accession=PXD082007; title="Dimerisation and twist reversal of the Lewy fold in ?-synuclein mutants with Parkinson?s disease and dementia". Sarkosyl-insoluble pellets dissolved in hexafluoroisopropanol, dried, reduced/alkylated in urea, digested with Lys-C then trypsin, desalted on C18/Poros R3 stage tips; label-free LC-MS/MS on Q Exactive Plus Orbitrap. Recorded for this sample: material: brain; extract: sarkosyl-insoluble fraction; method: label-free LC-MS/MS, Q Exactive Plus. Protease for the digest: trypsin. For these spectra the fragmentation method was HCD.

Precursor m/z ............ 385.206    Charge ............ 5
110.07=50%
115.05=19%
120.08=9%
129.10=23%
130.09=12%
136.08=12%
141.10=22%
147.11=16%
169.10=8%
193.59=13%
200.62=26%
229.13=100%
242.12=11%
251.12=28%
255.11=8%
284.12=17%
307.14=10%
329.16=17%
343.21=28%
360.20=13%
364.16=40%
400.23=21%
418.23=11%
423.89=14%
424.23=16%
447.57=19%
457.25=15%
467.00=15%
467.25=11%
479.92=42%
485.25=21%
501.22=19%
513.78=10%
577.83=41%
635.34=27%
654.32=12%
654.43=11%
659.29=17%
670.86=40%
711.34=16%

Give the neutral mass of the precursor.
A neutral mass of 1920.994 Da follows from (m/z − 1.00728) × 5.

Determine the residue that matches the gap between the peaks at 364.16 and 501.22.
A residue mass of 137.06, that of histidine (H), matches the observed gap of 137.06.

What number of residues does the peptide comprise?
Number of residues: 18.

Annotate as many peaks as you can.
- H immonium, 110.07
- b2, 115.05
- y1-H2O, 129.10
- y1-NH3, 130.09
- internal PA-CO, 141.10
- y1, 147.11
- internal PA, 169.10
- b4++, 193.59
- y4++, 251.12
- internal PAD, 284.12
- y2, 307.14
- internal GDR, 329.16
- y3, 364.16
- y11+++, 423.89
- y11+++ iso1, 424.23
- y12+++, 447.57
- a5, 457.25
- y13+++, 479.92
- b5, 485.25
- y4, 501.22
- y10++, 577.83
- y11++, 635.34
- y6, 659.29
- y12++, 670.86

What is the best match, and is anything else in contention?
GGDRVPADLRIISAHGC[Carbamidomethyl]K
Conf.: very strong

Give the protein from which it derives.
Sodium/potassium-transporting ATPase subunit alpha-3 (ATP1A3, P13637), residues 185 to 202.

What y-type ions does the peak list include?
y1, y2, y3, y4, y6, y10, y11, y12 and y13.

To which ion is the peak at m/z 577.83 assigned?
Ion: y10++. m/z: 577.83. Corresponds to the last 10 residues (LRIISAHGCK), charge 2+.